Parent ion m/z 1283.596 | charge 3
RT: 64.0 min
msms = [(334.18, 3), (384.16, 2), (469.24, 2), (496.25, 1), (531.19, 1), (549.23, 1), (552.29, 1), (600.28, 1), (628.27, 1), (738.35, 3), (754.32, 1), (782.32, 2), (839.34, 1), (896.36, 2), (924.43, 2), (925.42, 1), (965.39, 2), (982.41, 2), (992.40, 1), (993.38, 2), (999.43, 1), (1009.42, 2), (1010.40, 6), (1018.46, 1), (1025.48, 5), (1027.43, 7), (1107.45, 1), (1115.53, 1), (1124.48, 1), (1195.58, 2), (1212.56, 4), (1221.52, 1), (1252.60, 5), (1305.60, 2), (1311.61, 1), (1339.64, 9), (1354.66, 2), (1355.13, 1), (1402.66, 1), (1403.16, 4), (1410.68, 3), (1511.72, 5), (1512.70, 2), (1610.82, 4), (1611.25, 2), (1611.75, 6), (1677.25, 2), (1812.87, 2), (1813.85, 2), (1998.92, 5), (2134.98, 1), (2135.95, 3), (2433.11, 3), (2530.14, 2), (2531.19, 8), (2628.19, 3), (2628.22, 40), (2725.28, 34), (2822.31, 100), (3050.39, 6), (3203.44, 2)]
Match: LGYYMGNGGNPPPPGQLHGESDVTASGGLTWNQYASR
Estimated confidence: 0.99
Lower-ranked matches: none close
Modified residues: none
Molecular formula: C168H246N48O55S
Calculated monoisotopic mass: 3847.7649 Da
Matched intensity: 89%
Backbone bonds with an ion: 20 of 36
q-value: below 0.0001
Observed mass: 3847.766 Da
Order not fixed by the main ion series: L1-Y3, Y4-M5, G6-N7, G8-N10, P14-L17, G19-E20, S21-D22, G28-L29, N32-Q33, Y34-R37
Annotation:
* 496.25 = y4+
* 738.35 = y6+
* 924.43 = y7+
* 1025.48 = y8+
* 1195.58 = y10+
* 1252.60 = y11+
* 1339.64 = y12+
* 1410.68 = y13+
* 1511.72 = y14+
* 1610.82 = y15+
* 1812.87 = y17+
* 1998.92 = y19+
* 2135.95 = y20+
* 2531.19 = y24+
* 2628.22 = y25+
* 2725.28 = y26+
* 2822.31 = y27+
* 3050.39 = y30+
* 1611.25 = y32++
* 334.18 = b3+
* 628.27 = b5+
* 1027.43 = b10+
* 1124.48 = b11+
* 1221.52 = b12+
* 1677.25 = b33++
* 1305.60 = y25-H2O++
* 1354.66 = y26-NH3++
* 1402.66 = y27-H2O++
* 1403.16 = y27-NH3++
* 3203.44 = y32-H2O+
* 782.32 = b7-NH3+
* 839.34 = b8-NH3+
* 896.36 = b9-NH3+
* 1009.42 = b10-H2O+
* 1010.40 = b10-NH3+
* 1107.45 = b11-NH3+
* 600.28 = a5+
* 999.43 = a10+
* 384.16 = internal GYY
* 1611.75 = y32++ isotope

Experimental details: The specimen is from Sordaria macrospora. Proteins were digested with trypsin.